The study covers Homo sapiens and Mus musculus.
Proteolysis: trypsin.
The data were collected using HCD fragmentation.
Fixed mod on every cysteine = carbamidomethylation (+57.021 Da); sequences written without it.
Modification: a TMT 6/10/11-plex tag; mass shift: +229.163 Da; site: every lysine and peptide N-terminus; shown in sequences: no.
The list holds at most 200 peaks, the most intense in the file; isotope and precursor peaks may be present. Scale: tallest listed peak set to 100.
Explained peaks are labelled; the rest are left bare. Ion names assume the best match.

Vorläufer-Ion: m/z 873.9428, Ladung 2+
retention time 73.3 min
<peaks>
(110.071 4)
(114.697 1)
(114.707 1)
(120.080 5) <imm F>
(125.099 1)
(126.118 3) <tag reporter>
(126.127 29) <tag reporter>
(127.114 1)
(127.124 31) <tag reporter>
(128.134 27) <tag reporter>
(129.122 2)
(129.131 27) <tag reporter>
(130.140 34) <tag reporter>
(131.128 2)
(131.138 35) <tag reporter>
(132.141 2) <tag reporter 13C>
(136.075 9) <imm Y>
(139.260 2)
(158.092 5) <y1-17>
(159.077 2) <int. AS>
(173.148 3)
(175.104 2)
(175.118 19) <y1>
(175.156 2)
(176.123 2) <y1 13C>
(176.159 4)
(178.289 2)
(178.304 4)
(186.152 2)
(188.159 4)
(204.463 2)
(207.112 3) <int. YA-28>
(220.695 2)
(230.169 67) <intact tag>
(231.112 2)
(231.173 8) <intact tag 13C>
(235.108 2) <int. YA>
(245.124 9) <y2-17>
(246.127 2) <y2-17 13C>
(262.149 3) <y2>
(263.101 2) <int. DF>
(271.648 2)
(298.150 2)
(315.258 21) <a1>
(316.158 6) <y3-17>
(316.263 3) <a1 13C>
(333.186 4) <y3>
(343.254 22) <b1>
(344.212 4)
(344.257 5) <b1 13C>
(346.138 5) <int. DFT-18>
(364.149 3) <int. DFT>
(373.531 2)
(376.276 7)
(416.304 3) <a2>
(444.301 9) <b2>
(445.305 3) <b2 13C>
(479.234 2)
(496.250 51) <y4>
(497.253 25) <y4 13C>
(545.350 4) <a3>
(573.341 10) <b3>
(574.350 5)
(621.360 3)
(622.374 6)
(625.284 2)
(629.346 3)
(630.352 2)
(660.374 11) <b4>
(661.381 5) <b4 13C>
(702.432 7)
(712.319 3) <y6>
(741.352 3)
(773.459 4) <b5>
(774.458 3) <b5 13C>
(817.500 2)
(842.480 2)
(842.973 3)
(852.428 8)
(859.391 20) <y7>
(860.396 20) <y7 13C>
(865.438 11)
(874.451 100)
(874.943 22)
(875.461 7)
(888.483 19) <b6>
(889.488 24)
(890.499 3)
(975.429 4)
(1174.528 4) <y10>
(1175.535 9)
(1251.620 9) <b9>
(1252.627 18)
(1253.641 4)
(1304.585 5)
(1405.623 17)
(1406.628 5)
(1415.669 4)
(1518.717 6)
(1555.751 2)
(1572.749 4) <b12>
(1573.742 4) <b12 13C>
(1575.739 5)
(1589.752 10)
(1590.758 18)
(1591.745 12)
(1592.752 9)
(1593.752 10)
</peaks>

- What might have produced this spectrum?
  LTESLDFTDYASR
Confidence in the match: confident, 99%
Alternative assignments: none in contention

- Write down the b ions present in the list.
  b1, b2, b3, b4, b5, b6, b9 and b12.

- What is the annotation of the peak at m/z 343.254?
  What appears at m/z 343.254 is b1, namely the first residue (L), charge 1+.

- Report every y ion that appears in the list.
  y1, y2, y3, y4, y6, y7 and y10.